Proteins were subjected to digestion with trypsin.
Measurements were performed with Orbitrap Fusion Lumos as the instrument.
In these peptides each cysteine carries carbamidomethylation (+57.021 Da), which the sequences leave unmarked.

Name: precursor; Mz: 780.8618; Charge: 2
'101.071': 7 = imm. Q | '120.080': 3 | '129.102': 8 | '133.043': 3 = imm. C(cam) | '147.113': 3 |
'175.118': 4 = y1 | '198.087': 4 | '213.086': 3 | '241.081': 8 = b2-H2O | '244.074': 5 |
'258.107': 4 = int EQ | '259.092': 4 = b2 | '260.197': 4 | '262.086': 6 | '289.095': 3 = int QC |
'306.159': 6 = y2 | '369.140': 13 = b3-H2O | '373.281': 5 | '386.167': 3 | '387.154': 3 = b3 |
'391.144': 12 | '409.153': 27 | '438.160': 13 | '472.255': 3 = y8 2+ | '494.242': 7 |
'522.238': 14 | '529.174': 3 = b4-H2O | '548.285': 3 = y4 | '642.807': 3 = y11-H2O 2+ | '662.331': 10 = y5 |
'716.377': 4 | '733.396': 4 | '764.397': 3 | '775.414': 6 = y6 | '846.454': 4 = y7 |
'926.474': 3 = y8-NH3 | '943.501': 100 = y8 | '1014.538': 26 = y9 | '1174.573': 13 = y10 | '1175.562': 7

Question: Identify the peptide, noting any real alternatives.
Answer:
1. EEQCAPALNLEMR, probability 0.99